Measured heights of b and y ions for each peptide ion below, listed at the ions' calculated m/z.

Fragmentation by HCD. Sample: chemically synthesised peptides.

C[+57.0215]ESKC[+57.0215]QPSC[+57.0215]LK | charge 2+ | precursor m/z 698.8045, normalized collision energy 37
147.113 25 y1
260.197 18 y2
290.081 41 b2
377.113 25 b3
397.152 3 b6(2+)
420.228 23 y3
505.208 8 b4
507.260 17 y4
510.752 3 y8(2+)
554.268 3 y9(2+)
604.312 100 y5
665.238 11 b5
732.371 4 y6
793.297 17 b6
892.402 35 y7
977.382 4 b8
1020.497 8 y8
1107.529 24 y9
1137.412 3 b9
1236.571 2 y10

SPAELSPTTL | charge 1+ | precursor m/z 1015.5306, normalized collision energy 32
185.092 19 b2
233.150 20 y2
256.129 29 b3
334.197 9 y3
385.172 91 b4
431.250 100 y4
498.256 60 b5
518.282 39 y5
585.288 41 b6
682.341 4 b7
783.388 6 b8

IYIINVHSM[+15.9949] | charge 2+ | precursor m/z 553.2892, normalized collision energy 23
166.053 1 y1
253.085 2 y2
277.155 74 b2
390.144 7 y3
390.239 20 b3
415.215 11 y7(2+)
489.213 5 y4
496.747 9 y8(2+)
503.323 3 b4
603.255 24 y5
617.366 1 b5
716.340 53 y6
829.424 100 y7
853.493 1 b7
940.525 1 b8
992.487 17 y8

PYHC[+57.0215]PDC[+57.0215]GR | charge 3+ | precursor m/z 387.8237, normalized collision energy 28
175.119 8 y1
199.595 5 b3(2+)
232.140 14 y2
279.610 19 b4(2+)
302.629 53 y5(2+)
382.644 20 y6(2+)
385.650 24 b6(2+)
392.171 78 y3
398.182 39 b3
451.174 31 y7(2+)
507.198 46 y4
532.705 44 y8(2+)
558.213 18 b4
604.251 100 y5
764.281 39 y6
770.293 4 b6

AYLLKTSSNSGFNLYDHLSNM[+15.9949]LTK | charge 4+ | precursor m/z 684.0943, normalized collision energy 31
147.113 18 y1
235.108 100 b2
248.160 25 y2
348.192 32 b3
361.245 5 y3
461.276 3 b4
480.253 11 y8(2+)
508.280 3 y4
533.282 3 b10(2+)
537.766 7 y9(2+)
619.298 21 y10(2+)
622.323 8 y5
635.327 4 b12(2+)
675.840 25 y11(2+)
690.419 4 b6
692.349 3 b13(2+)
709.355 28 y6
732.861 29 y12(2+)
758.367 33 y20(3+)
796.062 17 y21(3+)
806.395 14 y13(2+)
822.439 24 y7
830.422 4 b15(2+)
833.756 23 y22(3+)
834.906 19 y14(2+)
878.422 20 y15(2+)
935.444 10 y16(2+)
959.498 14 y8
978.960 8 y17(2+)
1022.476 16 y18(2+)
1073.000 32 y19(2+)
1074.525 19 y9
1137.047 7 y20(2+)
1237.588 15 y10

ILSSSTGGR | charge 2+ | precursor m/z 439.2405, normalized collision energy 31
175.119 2 y1
227.175 15 b2
289.162 2 y3
314.207 2 b3
382.698 1 y8(2+)
390.210 4 y4
401.239 1 b4
477.242 12 y5
564.274 16 y6
651.306 100 y7
764.390 22 y8

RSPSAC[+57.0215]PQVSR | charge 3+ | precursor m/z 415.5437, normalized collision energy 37
175.119 20 y1
244.140 10 b2
262.151 13 y2
293.669 14 y5(2+)
361.219 28 y3
428.225 38 b4
489.278 27 y4
499.262 62 b5
586.331 100 y5
659.293 14 b6
746.361 3 y6

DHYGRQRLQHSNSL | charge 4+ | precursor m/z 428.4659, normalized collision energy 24
110.071 1 H immonium
132.102 23 y1
219.134 17 y2
253.093 5 b2
399.709 2 y7(2+)
420.209 6 y4
431.218 7 b10(3+)
432.569 1 y11(3+)
460.229 12 b11(3+)
486.924 5 y12(3+)
498.243 74 b12(3+)
527.254 100 b13(3+)
577.794 3 b9(2+)
646.324 6 b10(2+)
689.840 3 b11(2+)
746.861 3 b12(2+)